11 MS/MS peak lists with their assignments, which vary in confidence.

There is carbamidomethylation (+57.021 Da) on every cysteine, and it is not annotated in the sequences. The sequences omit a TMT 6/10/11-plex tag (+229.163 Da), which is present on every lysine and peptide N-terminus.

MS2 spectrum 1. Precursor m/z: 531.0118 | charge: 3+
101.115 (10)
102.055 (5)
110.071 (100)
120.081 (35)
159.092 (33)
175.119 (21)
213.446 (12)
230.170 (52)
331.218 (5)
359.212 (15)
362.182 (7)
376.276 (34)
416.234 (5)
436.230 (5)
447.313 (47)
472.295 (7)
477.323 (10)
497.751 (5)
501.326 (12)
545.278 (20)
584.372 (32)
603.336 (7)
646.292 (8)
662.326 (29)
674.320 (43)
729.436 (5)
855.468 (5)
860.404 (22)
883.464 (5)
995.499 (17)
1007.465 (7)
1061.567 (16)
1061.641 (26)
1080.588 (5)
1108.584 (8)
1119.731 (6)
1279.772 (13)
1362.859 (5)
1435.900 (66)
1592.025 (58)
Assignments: 376.276 = y1, 1119.731 = y6, 359.212 = b1, 472.295 = b2, 603.336 = b3, 331.218 = a1, 102.055 = immonium E, 230.170 = cleaved tag
Candidate peptides:
#1 EIMLAAKK (favoured)
#2 EMLLKAAK (outside chance)

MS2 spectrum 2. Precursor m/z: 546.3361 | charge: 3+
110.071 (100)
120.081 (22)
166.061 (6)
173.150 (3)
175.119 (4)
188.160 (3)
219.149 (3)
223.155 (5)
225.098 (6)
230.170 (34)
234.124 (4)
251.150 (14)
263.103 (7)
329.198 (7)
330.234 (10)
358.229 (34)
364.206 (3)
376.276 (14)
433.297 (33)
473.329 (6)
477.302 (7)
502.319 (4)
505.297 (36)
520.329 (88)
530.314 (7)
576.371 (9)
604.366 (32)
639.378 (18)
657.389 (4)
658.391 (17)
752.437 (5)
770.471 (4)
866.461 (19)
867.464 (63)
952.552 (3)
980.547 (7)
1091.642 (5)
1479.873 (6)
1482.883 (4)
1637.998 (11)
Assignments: 376.276 = y1, 473.329 = y2, 358.229 = b1, 1091.642 = y7-H2O, 657.389 = b4-H2O, 330.234 = a1, 120.081 = immonium F, 230.170 = cleaved tag
Candidate peptides:
#1 QIGFSFVRPK (probable)
Mass error: -0.1 ppm; Intensity explained: 19%

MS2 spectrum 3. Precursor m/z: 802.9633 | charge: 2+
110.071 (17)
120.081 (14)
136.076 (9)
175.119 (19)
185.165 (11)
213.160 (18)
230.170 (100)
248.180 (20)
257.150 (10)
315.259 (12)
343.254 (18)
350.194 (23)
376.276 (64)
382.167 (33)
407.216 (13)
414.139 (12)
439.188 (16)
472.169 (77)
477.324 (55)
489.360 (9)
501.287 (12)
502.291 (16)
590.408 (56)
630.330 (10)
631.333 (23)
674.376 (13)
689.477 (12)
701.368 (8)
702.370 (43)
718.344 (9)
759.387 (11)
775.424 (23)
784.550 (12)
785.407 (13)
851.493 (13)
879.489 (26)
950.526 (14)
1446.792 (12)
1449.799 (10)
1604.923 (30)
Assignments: 175.119 = y1, 343.254 = b1, 315.259 = a1, 1604.923 = prec, 136.076 = immonium Y, 230.170 = cleaved tag
Candidate peptides:
#1 LYGLQEALEIAR (uncertain)

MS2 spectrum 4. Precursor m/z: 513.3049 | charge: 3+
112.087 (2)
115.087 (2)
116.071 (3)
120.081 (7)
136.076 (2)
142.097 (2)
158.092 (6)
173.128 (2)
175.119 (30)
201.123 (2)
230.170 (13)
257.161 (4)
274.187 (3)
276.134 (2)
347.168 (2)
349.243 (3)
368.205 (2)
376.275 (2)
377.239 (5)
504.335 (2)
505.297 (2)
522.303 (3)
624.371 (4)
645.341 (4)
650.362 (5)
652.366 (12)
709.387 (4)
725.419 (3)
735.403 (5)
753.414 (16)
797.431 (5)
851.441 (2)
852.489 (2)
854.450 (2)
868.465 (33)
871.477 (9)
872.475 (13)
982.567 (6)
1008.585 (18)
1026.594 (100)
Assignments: 376.275 = y1, 504.335 = y2, 1008.585 = y6, 645.341 = b4, 136.076 = immonium Y, 230.170 = cleaved tag
Candidate peptides:
#1 SVNDLYIQK (probable)
Mass error: +0.7 ppm; Intensity explained: 12%

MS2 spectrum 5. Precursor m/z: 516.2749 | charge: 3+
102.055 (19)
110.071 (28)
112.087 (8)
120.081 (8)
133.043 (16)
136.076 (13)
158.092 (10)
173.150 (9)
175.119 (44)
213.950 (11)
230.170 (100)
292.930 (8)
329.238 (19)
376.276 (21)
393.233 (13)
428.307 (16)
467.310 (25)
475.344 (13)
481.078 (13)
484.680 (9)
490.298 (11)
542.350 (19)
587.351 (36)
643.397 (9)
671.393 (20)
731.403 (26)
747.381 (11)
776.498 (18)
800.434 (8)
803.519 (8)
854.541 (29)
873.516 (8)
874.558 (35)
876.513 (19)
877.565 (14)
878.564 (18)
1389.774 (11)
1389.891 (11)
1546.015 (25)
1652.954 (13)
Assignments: 175.119 = y1, 490.298 = y4, 587.351 = y5, 747.381 = y6, 329.238 = b1, 428.307 = b2, 542.350 = b3, 671.393 = b4, 800.434 = b5, 158.092 = y1-NH3, 643.397 = a4, 102.055 = immonium E, 112.087 = immonium R-NH3, 133.043 = immonium C(cam), 230.170 = cleaved tag
Candidate peptides:
#1 VVNEECPTITR (secure)
Mass error: +0.3 ppm; Intensity explained: 46%

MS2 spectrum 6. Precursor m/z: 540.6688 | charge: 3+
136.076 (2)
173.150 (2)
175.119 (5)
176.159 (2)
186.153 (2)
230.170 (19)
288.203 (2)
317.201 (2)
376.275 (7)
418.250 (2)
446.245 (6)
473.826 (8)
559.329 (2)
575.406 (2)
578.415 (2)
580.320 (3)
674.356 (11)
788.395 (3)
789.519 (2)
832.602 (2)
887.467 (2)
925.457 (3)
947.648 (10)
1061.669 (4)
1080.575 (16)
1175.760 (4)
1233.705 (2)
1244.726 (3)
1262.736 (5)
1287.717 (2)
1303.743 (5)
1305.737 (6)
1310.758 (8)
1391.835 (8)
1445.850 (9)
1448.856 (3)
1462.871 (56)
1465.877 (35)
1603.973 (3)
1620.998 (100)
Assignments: 376.275 = y1, 832.602 = y3, 473.826 = y4²⁺, 1061.669 = y5, 317.201 = b1, 446.245 = b2, 559.329 = b3, 674.356 = b4, 788.395 = b5, 887.467 = b6, 1244.726 = b7, 418.250 = a2, 230.170 = cleaved tag
Candidate peptides:
#1 SEIDNVKK (probable)
Mass error: -1.0 ppm; Intensity explained: 19%

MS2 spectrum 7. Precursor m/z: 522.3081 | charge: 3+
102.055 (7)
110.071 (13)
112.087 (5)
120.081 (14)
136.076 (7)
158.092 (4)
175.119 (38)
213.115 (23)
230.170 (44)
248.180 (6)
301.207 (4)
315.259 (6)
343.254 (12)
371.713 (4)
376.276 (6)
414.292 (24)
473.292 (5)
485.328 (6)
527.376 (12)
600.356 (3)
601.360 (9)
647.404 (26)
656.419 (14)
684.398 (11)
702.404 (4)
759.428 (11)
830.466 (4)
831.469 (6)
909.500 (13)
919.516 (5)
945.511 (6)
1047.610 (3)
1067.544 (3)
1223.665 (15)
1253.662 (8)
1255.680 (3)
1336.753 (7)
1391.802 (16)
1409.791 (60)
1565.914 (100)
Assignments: 175.119 = y1, 647.404 = y3, 909.500 = y5, 343.254 = b1, 414.292 = b2, 527.376 = b3, 656.419 = b4, 158.092 = y1-NH3, 315.259 = a1, 102.055 = immonium E, 112.087 = immonium R-NH3, 120.081 = immonium F, 230.170 = cleaved tag
Candidate peptides:
#1 IALEFDKDR (secure)
Mass error: -0.1 ppm; Intensity explained: 39%

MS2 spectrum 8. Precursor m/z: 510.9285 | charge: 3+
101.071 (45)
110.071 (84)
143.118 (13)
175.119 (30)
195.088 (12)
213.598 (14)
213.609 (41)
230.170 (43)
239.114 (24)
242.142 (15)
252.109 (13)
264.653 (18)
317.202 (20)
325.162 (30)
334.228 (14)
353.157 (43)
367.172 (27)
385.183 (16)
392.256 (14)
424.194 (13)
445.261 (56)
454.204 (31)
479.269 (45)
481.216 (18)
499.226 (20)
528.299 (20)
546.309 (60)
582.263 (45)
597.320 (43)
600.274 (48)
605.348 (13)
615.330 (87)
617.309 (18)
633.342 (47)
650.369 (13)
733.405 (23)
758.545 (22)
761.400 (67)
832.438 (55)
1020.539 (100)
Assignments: nothing assigned
Candidate peptides: none found

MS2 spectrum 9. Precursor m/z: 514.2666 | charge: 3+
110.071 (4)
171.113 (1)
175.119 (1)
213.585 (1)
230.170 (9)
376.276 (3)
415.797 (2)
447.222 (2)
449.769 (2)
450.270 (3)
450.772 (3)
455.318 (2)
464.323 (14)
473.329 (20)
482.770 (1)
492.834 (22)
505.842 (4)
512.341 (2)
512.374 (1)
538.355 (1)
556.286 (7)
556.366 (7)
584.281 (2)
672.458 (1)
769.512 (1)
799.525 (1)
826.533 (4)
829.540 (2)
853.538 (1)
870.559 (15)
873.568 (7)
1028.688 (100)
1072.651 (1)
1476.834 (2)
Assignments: nothing assigned
Candidate peptides: none found

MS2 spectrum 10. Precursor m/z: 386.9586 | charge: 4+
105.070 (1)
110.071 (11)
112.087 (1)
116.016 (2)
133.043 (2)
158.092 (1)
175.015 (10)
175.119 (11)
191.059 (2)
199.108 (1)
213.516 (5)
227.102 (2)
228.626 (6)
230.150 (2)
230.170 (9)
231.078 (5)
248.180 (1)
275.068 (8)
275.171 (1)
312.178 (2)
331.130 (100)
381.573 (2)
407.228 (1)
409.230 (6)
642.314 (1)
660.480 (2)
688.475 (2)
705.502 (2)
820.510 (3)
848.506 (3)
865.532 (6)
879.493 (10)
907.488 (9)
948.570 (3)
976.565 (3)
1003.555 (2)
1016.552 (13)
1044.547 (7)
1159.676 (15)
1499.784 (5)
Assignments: 175.119 = y1, 312.178 = y2, 409.230 = y3, 688.475 = b2, 848.506 = b3, 976.565 = b4, 158.092 = y1-NH3, 660.480 = a2, 820.510 = a3, 948.570 = a4, 110.071 = immonium H, 112.087 = immonium R-NH3, 133.043 = immonium C(cam), 230.170 = cleaved tag
Candidate peptides:
#1 KTCQCPHR (probable)
Mass error: -4.2 ppm; Intensity explained: 22%

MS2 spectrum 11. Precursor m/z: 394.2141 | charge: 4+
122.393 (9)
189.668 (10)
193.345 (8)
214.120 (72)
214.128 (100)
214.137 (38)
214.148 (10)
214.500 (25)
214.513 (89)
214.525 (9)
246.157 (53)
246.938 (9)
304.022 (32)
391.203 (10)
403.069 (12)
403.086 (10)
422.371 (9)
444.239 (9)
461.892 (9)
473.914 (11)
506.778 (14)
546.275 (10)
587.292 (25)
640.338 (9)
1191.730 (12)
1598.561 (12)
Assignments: nothing assigned
Candidate peptides: no reliable match

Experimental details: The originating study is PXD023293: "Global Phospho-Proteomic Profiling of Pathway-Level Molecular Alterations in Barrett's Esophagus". The sample was taken from Homo sapiens. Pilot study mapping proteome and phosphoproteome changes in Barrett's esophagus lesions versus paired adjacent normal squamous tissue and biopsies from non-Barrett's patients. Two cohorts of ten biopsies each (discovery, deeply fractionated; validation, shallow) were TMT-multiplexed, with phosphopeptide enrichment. Enzymatic digestion was performed using trypsin. Mass spectrometer used: Q Exactive HF-X. Fragment m/z values are singly charged equivalents where a charge could be assigned, and as recorded otherwise.